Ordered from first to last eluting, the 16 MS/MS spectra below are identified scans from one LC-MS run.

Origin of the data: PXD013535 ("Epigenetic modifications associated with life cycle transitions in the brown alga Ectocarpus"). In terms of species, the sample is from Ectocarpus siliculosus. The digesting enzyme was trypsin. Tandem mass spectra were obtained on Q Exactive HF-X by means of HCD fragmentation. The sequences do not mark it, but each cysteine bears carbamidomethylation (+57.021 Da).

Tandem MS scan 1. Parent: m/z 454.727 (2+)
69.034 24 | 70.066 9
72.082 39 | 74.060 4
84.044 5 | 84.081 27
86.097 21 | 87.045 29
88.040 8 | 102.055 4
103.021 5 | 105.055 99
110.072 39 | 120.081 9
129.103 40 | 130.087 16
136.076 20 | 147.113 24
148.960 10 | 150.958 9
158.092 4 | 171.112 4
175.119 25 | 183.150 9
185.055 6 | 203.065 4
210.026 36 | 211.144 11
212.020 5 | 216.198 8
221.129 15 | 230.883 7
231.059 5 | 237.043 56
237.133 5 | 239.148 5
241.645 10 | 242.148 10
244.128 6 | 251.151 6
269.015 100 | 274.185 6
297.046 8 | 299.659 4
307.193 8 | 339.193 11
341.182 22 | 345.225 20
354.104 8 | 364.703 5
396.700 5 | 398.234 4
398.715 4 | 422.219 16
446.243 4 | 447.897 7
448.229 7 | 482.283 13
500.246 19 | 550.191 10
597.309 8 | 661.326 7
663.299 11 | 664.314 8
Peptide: (-17.03)-QGHDEIVK (confidence 0.85)
Molecular formula: C39H61N11O14
Fragment assignments: 147.11 = y1, 550.19 = b5, 129.10 = y1-H2O, 130.09 = y1-NH3, 84.04 = a1, 72.08 = immonium V, 84.08 = immonium K-NH3, 86.10 = immonium L/I, 88.04 = immonium D, 102.06 = immonium E, 110.07 = immonium H
Probable co-eluting peptide: VREDYVDHAVR (3+), giving 175.12 = y1, 274.19 = y2, 345.23 = y3, 482.28 = y4, 500.25 = b4, 597.31 = y5

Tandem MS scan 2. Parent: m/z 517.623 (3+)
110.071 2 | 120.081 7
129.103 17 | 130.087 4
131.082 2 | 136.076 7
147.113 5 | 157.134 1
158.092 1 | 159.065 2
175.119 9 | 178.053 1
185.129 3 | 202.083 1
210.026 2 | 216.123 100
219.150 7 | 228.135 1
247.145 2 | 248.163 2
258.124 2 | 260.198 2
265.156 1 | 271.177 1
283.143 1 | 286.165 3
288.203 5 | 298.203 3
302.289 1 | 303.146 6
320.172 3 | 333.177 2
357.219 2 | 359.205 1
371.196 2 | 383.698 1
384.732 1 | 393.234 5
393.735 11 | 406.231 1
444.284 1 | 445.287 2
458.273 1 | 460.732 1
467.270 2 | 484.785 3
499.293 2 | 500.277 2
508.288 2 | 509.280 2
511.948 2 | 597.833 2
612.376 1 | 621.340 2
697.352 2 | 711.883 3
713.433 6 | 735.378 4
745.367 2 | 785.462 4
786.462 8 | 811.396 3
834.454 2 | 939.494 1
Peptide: KDLAALKNYQSATK (confidence 0.90)
Molecular formula: C68H115N19O22
Fragment assignments: 147.11 = y1, 248.16 = y2, 406.23 = y4, 697.35 = y6, 811.40 = y7, 939.49 = y8, 597.83 = y11(2+), 711.88 = y13(2+), 357.22 = b3, 499.29 = b5, 612.38 = b6, 129.10 = y1-H2O, 130.09 = y1-NH3, 500.28 = b9-H2O(2+), 511.95 = precursor-NH3(3+), 136.08 = immonium Y

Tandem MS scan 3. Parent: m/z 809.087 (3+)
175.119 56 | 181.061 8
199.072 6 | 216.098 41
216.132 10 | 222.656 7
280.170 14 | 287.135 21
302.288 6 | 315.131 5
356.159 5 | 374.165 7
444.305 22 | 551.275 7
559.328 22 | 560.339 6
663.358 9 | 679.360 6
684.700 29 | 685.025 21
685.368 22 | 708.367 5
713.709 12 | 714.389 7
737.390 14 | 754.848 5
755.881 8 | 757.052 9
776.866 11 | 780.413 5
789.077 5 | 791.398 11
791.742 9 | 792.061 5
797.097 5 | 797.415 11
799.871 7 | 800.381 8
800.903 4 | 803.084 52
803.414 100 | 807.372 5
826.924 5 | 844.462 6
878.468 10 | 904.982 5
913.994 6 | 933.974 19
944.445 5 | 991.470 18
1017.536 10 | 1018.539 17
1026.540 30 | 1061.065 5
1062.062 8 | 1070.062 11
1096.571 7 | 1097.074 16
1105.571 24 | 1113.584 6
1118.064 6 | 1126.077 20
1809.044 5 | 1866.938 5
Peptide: SQASPQAHHRPEAIAAVDDIRR (confidence 0.99)
Molecular formula: C101H165N37O33
Fragment assignments: 175.12 = y1, 444.31 = y3, 222.66 = y3(2+), 559.33 = y4, 280.17 = y4(2+), 844.46 = y7, 663.36 = y12(2+), 878.47 = y15(2+), 913.99 = y16(2+), 1026.54 = y18(2+), 1070.06 = y19(2+), 713.71 = y19(3+), 1105.57 = y20(2+), 737.39 = y20(3+), 216.10 = b2, 287.14 = b3, 374.17 = b4, 807.37 = b8, 944.45 = b9, 755.88 = b14(2+), 791.40 = b15(2+), 826.92 = b16(2+), 1866.94 = b18, 933.97 = b18(2+), 991.47 = b19(2+), 1126.08 = b21(2+), 904.98 = y16-H2O(2+), 1017.54 = y18-H2O(2+), 1061.07 = y19-H2O(2+), 1096.57 = y20-H2O(2+), 1097.07 = y20-NH3(2+), 199.07 = b2-NH3, 356.16 = b4-H2O, 803.08 = precursor-H2O(3+), 803.41 = precursor-NH3(3+)

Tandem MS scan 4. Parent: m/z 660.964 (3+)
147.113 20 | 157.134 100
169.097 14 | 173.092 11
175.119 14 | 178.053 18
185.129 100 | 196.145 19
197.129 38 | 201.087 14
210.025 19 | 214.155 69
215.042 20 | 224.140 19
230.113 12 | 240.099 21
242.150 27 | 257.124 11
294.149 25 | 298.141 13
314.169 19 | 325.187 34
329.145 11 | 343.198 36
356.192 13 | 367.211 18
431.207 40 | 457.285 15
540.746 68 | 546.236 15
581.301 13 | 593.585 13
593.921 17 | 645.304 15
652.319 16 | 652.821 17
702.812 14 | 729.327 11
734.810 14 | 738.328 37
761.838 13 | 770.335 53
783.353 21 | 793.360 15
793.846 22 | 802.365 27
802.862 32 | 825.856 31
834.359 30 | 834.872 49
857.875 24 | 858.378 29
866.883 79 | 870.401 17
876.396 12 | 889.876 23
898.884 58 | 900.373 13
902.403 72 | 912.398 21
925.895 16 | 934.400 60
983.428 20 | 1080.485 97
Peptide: LAEQAERFDEM(+15.99)VDHM(+15.99)K (confidence 0.99)
Molecular formula: C82H129N23O30S2
Fragment assignments: 147.11 = y1, 294.15 = y2, 431.21 = y3, 546.24 = y4, 645.30 = y5, 734.81 = y11(2+), 770.34 = y12(2+), 834.36 = y13(2+), 898.88 = y14(2+), 934.40 = y15(2+), 185.13 = b2, 314.17 = b3, 367.21 = y3-CH4SO, 581.30 = y5-CH4SO, 702.81 = y11-CH4SO(2+), 802.37 = y13-CH4SO(2+), 825.86 = y13-NH3(2+), 866.88 = y14-CH4SO(2+), 889.88 = y14-H2O(2+), 902.40 = y15-CH4SO(2+), 925.90 = y15-NH3(2+), 157.13 = a2, 329.15 = internal AEQ, 802.86 = y13-CH4SO(2+) 13C

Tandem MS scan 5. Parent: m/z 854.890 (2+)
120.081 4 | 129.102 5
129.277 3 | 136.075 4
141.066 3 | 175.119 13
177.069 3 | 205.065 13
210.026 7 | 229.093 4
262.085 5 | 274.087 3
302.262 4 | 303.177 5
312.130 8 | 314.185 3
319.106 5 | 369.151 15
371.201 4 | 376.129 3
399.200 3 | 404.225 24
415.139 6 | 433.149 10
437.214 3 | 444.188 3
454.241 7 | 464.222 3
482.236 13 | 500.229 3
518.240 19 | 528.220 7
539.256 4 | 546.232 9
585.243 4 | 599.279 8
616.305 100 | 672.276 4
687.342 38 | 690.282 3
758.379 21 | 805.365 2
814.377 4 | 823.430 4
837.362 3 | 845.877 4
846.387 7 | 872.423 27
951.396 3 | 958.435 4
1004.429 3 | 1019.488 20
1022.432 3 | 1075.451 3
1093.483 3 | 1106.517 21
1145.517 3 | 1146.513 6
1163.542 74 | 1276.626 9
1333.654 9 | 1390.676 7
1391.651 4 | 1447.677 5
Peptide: M(+15.99)GGGGGIGSFNAAPDTQR (confidence 0.99)
Molecular formula: C69H109N23O26S
Fragment assignments: 175.12 = y1, 303.18 = y2, 404.23 = y3, 616.31 = y5, 687.34 = y6, 758.38 = y7, 872.42 = y8, 1019.49 = y9, 1106.52 = y10, 1163.54 = y11, 1276.63 = y12, 1333.65 = y13, 1390.68 = y14, 1447.68 = y15, 205.07 = b2, 262.09 = b3, 319.11 = b4, 376.13 = b5, 433.15 = b6, 546.23 = b7, 690.28 = b9, 837.36 = b10, 951.40 = b11, 1022.43 = b12, 1093.48 = b13, 599.28 = y5-NH3, 1145.52 = y11-H2O, 1146.51 = y11-NH3, 141.07 = b2-CH4SO, 312.13 = b5-CH4SO, 369.15 = b6-CH4SO, 415.14 = b6-H2O, 482.24 = b7-CH4SO, 528.22 = b7-H2O, 539.26 = b8-CH4SO, 585.24 = b8-H2O, 672.28 = b9-H2O, 958.44 = b12-CH4SO, 1004.43 = b12-H2O, 1075.45 = b13-H2O, 177.07 = a2, 518.24 = a7, 845.88 = precursor-H2O(2+), 846.39 = precursor-NH3(2+), 229.09 = internal GGGG, 120.08 = immonium F

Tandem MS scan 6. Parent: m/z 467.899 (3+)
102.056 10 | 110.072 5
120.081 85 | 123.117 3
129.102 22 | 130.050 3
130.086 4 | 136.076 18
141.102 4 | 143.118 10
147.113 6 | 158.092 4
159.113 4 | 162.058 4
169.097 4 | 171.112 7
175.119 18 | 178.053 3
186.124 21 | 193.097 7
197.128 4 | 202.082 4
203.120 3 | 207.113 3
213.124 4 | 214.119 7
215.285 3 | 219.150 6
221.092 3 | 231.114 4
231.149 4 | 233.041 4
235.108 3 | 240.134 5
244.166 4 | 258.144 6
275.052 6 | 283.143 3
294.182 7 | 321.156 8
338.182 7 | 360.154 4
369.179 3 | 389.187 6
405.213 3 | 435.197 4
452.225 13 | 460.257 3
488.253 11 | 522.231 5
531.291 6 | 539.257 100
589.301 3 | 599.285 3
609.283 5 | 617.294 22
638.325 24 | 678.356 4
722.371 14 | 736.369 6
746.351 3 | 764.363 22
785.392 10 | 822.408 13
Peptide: KEMVEFVSNYR (confidence 0.99)
Molecular formula: C62H96N16O19S
Fragment assignments: 175.12 = y1, 338.18 = y2, 452.23 = y3, 539.26 = y4, 638.33 = y5, 785.39 = y6, 258.14 = b2, 389.19 = b3, 488.25 = b4, 617.29 = b5, 764.36 = b6, 158.09 = y1-NH3, 321.16 = y2-NH3, 435.20 = y3-NH3, 522.23 = y4-NH3, 240.13 = b2-H2O, 599.29 = b5-H2O, 746.35 = b6-H2O, 460.26 = a4, 589.30 = a5, 736.37 = a6, 202.08 = internal SN, 203.12 = internal MV-CO, 231.11 = internal MV, 102.06 = immonium E, 120.08 = immonium F, 136.08 = immonium Y

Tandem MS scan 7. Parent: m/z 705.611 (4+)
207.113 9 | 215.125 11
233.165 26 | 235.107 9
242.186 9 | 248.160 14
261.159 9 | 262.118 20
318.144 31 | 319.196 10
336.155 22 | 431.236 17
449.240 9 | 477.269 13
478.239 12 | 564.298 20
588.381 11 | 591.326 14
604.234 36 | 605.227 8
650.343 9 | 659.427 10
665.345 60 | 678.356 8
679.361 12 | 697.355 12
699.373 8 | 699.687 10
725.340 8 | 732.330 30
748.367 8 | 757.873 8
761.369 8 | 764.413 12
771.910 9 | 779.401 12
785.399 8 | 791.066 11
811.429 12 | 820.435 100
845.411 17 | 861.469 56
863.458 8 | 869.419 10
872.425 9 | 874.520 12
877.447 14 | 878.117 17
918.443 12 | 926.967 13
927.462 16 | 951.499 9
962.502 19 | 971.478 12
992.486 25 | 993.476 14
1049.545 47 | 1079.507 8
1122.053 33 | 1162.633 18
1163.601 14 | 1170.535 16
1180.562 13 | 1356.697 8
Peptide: TSFIKPYNNDPSVGHLSTPVTSSAATK (confidence 0.99)
Molecular formula: C124H195N33O42
Fragment assignments: 248.16 = y2, 319.20 = y3, 477.27 = y5, 564.30 = y6, 665.35 = y7, 764.41 = y8, 861.47 = y9, 431.24 = y9(2+), 1049.55 = y11, 1162.63 = y12, 650.34 = y13(2+), 1356.70 = y14, 771.91 = y16(2+), 820.44 = y17(2+), 1122.05 = y22(2+), 748.37 = y22(3+), 791.07 = y23(3+), 336.16 = b3, 449.24 = b4, 951.50 = b8, 1180.56 = b10, 811.43 = y17-H2O(2+), 318.14 = b3-H2O, 971.48 = b18-NH3(2+), 207.11 = internal SF-CO, 233.17 = internal FI-CO, 235.11 = internal SF, 242.19 = internal IK, 261.16 = internal FI, 478.24 = internal PSVGH, 591.33 = internal PSVGHL, 604.23 = internal PYNND

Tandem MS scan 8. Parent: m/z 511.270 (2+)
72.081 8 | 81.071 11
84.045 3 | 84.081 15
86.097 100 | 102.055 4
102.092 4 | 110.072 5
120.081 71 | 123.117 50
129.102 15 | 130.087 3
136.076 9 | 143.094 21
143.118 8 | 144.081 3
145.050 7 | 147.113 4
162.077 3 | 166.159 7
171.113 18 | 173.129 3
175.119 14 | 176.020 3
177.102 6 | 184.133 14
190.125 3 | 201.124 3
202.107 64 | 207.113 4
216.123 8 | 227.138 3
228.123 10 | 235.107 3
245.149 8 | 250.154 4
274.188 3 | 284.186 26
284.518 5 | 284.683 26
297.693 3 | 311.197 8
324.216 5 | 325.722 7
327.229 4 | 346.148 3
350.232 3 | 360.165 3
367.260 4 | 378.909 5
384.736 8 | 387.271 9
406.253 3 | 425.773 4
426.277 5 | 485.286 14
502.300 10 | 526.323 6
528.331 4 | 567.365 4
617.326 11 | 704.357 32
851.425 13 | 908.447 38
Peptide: IGFSDDLVR (confidence 0.99)
Molecular formula: C45H72N12O15
Fragment assignments: 175.12 = y1, 274.19 = y2, 387.27 = y3, 502.30 = y4, 617.33 = y5, 704.36 = y6, 851.43 = y7, 908.45 = y8, 171.11 = b2, 143.12 = a2, 207.11 = internal FS-CO, 235.11 = internal FS, 72.08 = immonium V, 86.10 = immonium L/I, 120.08 = immonium F

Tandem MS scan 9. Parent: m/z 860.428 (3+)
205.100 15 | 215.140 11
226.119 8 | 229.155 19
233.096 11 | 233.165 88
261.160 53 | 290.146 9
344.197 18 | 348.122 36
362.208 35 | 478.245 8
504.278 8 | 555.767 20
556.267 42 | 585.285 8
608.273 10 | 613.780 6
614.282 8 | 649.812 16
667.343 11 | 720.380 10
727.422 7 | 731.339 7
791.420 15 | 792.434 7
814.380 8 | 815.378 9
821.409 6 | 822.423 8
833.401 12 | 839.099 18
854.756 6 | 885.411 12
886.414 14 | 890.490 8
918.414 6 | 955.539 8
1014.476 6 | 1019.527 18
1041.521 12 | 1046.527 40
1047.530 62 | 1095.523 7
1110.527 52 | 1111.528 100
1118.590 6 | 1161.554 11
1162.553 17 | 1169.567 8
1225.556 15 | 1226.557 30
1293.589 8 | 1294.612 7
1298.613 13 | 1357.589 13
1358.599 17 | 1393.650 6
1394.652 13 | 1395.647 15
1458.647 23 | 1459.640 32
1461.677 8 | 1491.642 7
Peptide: AAWEAGRDALQEYVEVANKGM(+15.99)VR (confidence 0.90)
Molecular formula: C111H175N33O36S
Fragment assignments: 478.25 = y4, 720.38 = y6, 791.42 = y7, 890.49 = y8, 1019.53 = y9, 1118.59 = y10, 1041.52 = b10, 1169.57 = b11, 585.29 = b11(2+), 1298.61 = b12, 649.81 = b12(2+), 1461.68 = b13, 731.34 = b13(2+), 727.42 = y7-CH4SO, 955.54 = y9-CH4SO, 886.41 = b16-NH3(2+), 839.10 = precursor-CH4SO(3+), 854.76 = precursor-NH3(3+)
Probable co-eluting peptide: FITMDPQAM(+15.99)YTIDR (2+), giving 261.16 = b2, 290.15 = y2, 362.21 = b3, 504.28 = y4, 608.27 = b5, 667.34 = y5, 814.38 = y6, 885.41 = y7, 1110.53 = y9, 1225.56 = y10

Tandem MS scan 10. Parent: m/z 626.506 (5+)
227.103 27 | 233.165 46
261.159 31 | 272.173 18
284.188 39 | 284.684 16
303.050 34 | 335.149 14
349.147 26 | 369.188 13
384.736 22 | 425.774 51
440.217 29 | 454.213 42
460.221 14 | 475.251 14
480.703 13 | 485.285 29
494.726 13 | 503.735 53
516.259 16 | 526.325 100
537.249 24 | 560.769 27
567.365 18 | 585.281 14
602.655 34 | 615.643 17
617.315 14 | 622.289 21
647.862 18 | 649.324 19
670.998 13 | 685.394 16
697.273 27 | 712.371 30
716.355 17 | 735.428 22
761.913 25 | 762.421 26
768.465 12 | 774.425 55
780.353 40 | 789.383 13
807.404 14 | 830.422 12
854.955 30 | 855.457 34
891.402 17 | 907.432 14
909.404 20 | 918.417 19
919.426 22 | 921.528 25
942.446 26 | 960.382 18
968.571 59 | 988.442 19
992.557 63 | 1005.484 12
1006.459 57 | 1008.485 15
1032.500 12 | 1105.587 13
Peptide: NREHCPIVNLDKLWSM(+15.99)LPEGTM(+15.99)EQAK (confidence 0.90)
Molecular formula: C133H214N38O43S3
Fragment assignments: 475.25 = y4, 622.29 = y5, 780.35 = y7, 909.40 = y8, 1006.46 = y9, 503.74 = y9(2+), 537.25 = b4, 697.27 = b5, 349.15 = b5(2+), 907.43 = b7, 454.21 = b7(2+), 560.77 = b9(2+), 617.32 = b10(2+), 1005.48 = b16(2+), 716.36 = y7-CH4SO, 891.40 = y8-H2O, 988.44 = y9-H2O, 494.73 = y9-H2O(2+)

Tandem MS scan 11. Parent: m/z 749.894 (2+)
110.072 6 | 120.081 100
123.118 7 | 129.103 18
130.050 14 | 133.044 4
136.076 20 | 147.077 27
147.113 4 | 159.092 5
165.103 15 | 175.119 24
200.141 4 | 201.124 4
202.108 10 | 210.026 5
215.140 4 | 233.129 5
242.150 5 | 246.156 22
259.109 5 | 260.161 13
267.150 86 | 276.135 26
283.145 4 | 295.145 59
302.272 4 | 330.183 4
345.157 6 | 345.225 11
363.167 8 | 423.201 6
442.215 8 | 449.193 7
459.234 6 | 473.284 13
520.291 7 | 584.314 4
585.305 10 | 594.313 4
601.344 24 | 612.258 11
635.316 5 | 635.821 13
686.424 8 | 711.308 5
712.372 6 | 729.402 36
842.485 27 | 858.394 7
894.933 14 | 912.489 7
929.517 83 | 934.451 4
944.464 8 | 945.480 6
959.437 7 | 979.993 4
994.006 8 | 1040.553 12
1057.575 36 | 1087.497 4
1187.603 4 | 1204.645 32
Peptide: FFFQSLQQQVAR (confidence 0.99)
Molecular formula: C70H103N19O18
Fragment assignments: 175.12 = y1, 246.16 = y2, 345.23 = y3, 473.28 = y4, 601.34 = y5, 729.40 = y6, 842.49 = y7, 929.52 = y8, 1057.58 = y9, 1204.65 = y10, 295.15 = b2, 442.22 = b3, 584.31 = y5-NH3, 712.37 = y6-NH3, 912.49 = y8-NH3, 1040.55 = y9-NH3, 520.29 = y9-H2O(2+), 594.31 = y10-NH3(2+), 267.15 = a2, 201.12 = internal SL, 242.15 = internal LQ, 276.14 = internal FQ, 345.16 = internal FQS-H2O, 363.17 = internal FQS, 423.20 = internal FFQ, 120.08 = immonium F

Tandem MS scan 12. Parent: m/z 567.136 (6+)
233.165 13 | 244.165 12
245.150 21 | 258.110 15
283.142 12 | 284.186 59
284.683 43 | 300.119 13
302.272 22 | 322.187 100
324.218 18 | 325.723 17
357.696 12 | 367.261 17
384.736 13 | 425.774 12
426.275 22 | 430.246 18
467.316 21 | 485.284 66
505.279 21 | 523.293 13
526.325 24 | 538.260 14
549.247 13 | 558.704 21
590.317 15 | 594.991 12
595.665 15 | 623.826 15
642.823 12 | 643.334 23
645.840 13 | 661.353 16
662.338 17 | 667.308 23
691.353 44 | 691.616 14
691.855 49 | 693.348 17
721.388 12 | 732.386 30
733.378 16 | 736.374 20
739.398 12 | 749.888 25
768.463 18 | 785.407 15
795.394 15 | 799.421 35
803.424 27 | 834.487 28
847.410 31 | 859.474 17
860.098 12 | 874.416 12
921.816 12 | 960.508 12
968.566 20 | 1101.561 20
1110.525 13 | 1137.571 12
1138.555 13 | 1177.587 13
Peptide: GPAPLSLALSHVEEVDGKVIFKEWKETDFR (confidence 0.90)
Molecular formula: C156H241N39O46
Fragment assignments: 322.19 = y2, 538.26 = y4, 667.31 = y5, 795.39 = y6, 1110.53 = y8, 693.35 = y10(2+), 749.89 = y11(2+), 799.42 = y12(2+), 594.99 = y14(3+), 1177.59 = y19(2+), 785.41 = y19(3+), 860.10 = y21(3+), 523.29 = b6, 505.28 = b6-H2O

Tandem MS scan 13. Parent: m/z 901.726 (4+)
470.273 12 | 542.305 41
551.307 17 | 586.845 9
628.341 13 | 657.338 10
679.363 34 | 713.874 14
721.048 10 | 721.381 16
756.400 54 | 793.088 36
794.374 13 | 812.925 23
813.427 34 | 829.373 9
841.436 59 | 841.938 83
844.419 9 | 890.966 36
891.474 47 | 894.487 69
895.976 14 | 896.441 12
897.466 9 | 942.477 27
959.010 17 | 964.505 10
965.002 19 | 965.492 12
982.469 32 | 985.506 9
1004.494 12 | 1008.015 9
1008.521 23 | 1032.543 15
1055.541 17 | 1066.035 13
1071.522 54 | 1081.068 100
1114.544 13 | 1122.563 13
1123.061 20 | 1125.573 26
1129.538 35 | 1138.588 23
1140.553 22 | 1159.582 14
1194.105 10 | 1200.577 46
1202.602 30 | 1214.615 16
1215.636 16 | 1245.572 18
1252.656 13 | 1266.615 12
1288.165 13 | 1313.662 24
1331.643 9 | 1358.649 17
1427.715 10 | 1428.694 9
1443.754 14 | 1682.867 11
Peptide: KTPLPDHIQAVQDPFEPYLQDIIKEVREER (confidence 0.90)
Molecular formula: C162H255N43O50
Fragment assignments: 894.49 = y14(2+), 959.01 = y15(2+), 1032.54 = y16(2+), 1081.07 = y17(2+), 721.05 = y17(3+), 1138.59 = y18(2+), 1202.60 = y19(2+), 1055.54 = y26(3+), 1125.57 = y28(3+), 551.31 = b10(2+), 1443.75 = b13, 1159.58 = b20(2+), 1194.11 = y19-NH3(2+), 542.31 = b10-H2O(2+), 713.87 = b13-NH3(2+), 897.47 = precursor-NH3(4+), 721.38 = y17(3+) 13C

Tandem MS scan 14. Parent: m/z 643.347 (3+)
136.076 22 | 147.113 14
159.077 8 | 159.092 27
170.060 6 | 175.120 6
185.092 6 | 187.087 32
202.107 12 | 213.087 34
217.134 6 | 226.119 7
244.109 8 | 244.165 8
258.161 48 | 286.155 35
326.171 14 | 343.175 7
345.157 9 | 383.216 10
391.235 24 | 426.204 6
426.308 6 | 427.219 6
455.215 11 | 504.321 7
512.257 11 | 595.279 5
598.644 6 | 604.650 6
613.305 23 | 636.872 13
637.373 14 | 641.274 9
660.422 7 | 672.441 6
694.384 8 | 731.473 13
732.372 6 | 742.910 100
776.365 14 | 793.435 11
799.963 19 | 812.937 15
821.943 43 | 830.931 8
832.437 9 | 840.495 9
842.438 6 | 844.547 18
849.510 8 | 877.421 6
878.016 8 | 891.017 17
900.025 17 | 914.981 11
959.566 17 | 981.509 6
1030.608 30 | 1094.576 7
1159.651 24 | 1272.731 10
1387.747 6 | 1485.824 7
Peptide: VWGTPDLEADLARLPFK (confidence 0.99)
Molecular formula: C90H138N22O25
Fragment assignments: 147.11 = y1, 391.24 = y3, 504.32 = y4, 660.42 = y5, 844.55 = y7, 959.57 = y8, 1030.61 = y9, 1159.65 = y10, 1272.73 = y11, 636.87 = y11(2+), 1387.75 = y12, 694.38 = y12(2+), 742.91 = y13(2+), 793.44 = y14(2+), 821.94 = y15(2+), 914.98 = y16(2+), 286.16 = b2, 343.18 = b3, 812.94 = y15-H2O(2+), 258.16 = a2, 159.08 = internal GT, 185.09 = internal PD-CO, 213.09 = internal PD, 244.11 = internal WG, 326.17 = internal PDL, 345.16 = internal WGT, 427.22 = internal TPDL, 455.22 = internal PDLE, 159.09 = immonium W, 637.37 = y11(2+) 13C

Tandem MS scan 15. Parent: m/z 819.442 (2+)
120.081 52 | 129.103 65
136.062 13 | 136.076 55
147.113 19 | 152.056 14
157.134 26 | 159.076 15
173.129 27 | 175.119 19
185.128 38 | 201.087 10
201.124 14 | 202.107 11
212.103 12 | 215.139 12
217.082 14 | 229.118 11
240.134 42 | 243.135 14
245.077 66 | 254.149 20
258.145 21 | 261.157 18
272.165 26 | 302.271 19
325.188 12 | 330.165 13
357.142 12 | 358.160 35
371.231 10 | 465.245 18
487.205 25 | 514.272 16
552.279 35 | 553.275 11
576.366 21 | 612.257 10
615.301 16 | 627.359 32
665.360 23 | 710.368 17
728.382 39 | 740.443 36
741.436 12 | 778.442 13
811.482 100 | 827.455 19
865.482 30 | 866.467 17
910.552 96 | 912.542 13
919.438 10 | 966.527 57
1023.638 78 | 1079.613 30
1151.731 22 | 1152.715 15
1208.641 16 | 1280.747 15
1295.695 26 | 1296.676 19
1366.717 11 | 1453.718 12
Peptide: LASASEITSLLSGFGGK (confidence 0.99)
Molecular formula: C72H120N18O25
Fragment assignments: 147.11 = y1, 261.16 = y3, 465.25 = y5, 552.28 = y6, 665.36 = y7, 778.44 = y8, 865.48 = y9, 966.53 = y10, 1079.61 = y11, 1208.64 = y12, 1295.70 = y13, 1366.72 = y14, 185.13 = b2, 272.17 = b3, 129.10 = y1-H2O, 254.15 = b3-H2O, 325.19 = b4-H2O, 157.13 = a2, 240.13 = internal LSG-H2O, 258.15 = internal LSG, 330.17 = internal SEI, 371.23 = internal LLSG, 120.08 = immonium F

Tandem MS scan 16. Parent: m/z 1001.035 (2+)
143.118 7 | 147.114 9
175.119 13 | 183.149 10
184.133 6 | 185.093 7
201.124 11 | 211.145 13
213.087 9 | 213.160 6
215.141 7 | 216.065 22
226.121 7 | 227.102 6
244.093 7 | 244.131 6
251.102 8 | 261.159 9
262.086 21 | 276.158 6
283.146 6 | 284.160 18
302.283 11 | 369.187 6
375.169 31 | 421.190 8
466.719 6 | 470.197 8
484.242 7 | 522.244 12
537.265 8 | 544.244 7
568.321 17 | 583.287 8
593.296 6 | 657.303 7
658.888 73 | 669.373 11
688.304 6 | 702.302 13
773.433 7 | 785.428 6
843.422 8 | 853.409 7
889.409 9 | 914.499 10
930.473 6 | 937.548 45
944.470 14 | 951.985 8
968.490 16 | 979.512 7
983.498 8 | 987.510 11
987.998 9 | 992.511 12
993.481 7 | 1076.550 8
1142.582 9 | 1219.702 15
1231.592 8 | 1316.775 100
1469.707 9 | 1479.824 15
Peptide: TCLFYPPLQVLTPQAPR (confidence 0.99)
Molecular formula: C93H145N23O24S
Fragment assignments: 175.12 = y1, 568.32 = y5, 669.37 = y6, 1219.70 = y11, 1316.78 = y12, 658.89 = y12(2+), 1479.82 = y13, 262.09 = b2, 375.17 = b3, 522.24 = b4, 992.51 = precursor-NH3(2+), 421.19 = internal CLF